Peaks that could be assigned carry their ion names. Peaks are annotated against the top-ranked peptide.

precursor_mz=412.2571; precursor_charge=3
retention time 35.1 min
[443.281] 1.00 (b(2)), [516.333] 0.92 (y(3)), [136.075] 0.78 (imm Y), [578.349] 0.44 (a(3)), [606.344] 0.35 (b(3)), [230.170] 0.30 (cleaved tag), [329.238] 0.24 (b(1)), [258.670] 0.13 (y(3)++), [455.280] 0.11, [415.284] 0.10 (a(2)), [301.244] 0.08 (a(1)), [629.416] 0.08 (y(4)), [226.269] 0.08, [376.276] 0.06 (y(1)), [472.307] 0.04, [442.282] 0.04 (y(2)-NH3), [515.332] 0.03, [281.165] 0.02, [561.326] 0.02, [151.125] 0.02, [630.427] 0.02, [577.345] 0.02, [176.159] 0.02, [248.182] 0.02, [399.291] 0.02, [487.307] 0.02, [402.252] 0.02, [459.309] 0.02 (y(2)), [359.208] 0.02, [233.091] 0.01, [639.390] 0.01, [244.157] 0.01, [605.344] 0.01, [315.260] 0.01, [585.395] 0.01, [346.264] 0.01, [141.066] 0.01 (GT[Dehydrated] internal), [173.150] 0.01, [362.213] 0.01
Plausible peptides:
#1 [TMT6plex]-VNYIGT[Dehydrated]K[TMT6plex] (fairly confident)
PTMs: a TMT 6/10/11-plex tag on the N-terminus, dehydration on T6 and a TMT 6/10/11-plex tag on K7
Elemental formula: C52[13C]8H97N11[15N]2O14
Share of listed intensity explained: 89%
Bonds covered: 6 of 6
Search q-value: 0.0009
Organism: Homo sapiens

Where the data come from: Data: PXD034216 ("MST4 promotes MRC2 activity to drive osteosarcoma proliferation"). Species of origin: Homo sapiens. Recorded for this sample: strain: SaOS-2; material: osteosarcoma cells; tmt mix: MST4 overexpression and empty vector control, three replicates each. Digestion enzyme: trypsin. Instrument: Orbitrap Fusion (fragmentation by HCD).